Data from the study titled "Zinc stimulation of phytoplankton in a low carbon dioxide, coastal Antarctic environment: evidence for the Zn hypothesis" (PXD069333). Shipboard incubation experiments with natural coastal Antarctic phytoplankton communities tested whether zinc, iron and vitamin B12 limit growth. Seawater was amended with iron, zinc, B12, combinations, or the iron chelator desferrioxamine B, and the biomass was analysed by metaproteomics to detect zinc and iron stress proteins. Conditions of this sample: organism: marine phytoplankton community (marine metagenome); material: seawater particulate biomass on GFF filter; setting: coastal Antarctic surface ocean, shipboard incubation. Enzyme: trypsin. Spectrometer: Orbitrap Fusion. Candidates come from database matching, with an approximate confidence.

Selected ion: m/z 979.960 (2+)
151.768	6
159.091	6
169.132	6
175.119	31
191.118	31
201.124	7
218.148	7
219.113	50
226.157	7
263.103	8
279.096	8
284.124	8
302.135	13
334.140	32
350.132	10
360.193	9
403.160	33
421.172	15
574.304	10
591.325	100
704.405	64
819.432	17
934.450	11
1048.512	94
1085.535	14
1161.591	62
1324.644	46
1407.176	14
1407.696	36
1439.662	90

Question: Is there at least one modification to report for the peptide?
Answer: Negative.

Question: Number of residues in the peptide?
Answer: Residue count: 17.

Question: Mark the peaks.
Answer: 175.119 y_1+, 591.325 y_5+, 704.405 y_6+, 819.432 y_7+, 934.450 y_8+, 1048.512 y_9+, 1161.591 y_10+, 1324.644 y_11+, 1439.662 y_12+, 219.113 b_2+, 334.140 b_3+, 421.172 b_4+, 574.304 y_5-NH3+, 403.160 b_4-H2O+, 191.118 a_2+, 263.103 int. FD, 279.096 int. DY, 284.124 int. DSV-H2O, 302.135 int. DSV, 350.132 int. FDS

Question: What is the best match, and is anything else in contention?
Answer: AFDSVDYINDDLPTAFR
Estimated confidence: confident, 99%

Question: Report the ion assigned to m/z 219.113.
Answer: At m/z 219.113: b_2+, corresponding to the first 2 residues (AF), charge 1+.

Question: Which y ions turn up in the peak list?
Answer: y1, y5, y6, y7, y8, y9, y10, y11 and y12.